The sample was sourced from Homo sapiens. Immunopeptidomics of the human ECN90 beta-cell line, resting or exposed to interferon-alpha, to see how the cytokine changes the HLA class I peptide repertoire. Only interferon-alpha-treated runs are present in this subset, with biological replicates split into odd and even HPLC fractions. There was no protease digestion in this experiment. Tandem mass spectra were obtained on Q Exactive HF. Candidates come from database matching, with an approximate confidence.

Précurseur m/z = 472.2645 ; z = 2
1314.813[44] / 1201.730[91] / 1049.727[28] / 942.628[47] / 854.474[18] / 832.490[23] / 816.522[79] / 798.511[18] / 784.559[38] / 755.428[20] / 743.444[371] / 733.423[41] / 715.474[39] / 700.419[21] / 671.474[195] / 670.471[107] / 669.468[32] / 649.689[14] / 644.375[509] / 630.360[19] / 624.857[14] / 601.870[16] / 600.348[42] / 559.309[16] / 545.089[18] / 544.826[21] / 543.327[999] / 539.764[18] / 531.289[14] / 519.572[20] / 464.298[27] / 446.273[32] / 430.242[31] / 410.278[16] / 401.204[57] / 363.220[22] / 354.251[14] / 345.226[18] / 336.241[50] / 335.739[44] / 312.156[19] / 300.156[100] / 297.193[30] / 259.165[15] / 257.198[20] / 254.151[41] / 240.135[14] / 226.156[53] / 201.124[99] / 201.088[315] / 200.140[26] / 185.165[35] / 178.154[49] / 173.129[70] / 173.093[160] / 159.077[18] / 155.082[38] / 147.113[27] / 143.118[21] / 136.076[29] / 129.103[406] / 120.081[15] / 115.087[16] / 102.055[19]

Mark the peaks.
- 345.23: y3
- 446.27: y4
- 543.33: y5
- 644.38: y6
- 743.44: y7
- 201.09: b2
- 300.16: b3
- 401.20: b4
- 363.22: y7-H2O++
- 854.47: y8-H2O
- 173.09: a2
- 159.08: internal TG
- 173.13: internal VT-CO
- 201.12: internal VT
- 102.06: Imm-E

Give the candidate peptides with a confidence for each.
{"AEVTPTGRL": "99%"}